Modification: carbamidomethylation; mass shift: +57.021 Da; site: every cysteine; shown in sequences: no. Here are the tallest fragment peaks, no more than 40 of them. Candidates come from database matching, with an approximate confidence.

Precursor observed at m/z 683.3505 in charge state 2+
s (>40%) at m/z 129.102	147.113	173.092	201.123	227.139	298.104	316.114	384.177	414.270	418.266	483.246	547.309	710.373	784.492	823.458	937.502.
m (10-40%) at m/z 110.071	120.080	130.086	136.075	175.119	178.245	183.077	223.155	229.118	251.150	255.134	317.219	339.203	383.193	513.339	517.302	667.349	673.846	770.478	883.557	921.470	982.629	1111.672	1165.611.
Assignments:
147.11	y1 +K
317.22	y3 +GL
418.27	y4 +T
547.31	y5 +E
710.37	y6 +Y
823.46	y7 +L
937.50	y8 +N
1165.61	y10 +DI
316.11	b3 +EAD
129.10	y1-H2O
130.09	y1-NH3
183.08	b2-H2O
298.10	b3-H2O
173.09	a2
201.12	int. DI-CO
229.12	int. DI
136.08	imm(Y)
Top candidate: EADINLYETGLK 0.99
Theoretical neutral mass: 1364.6824 Da; Precursor mass error: +3.0 ppm; Matched intensity: 50%; Cleavages seen: 9 of 11; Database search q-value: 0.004; Specificity: one end was not made by the enzyme; Residues the ladder does not order: E1-A2, G10-L11

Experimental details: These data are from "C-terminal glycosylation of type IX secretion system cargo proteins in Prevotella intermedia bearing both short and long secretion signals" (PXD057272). Source species: Prevotella intermedia ATCC 25611 = DSM 20706. Experimental condition: strain: ATCC 25611; medium: brain-heart infusion and tryptic soy broth with hemin, vitamin K and cysteine; time: 24 h growth. The protease here was trypsin. Instrument | Orbitrap Fusion Lumos.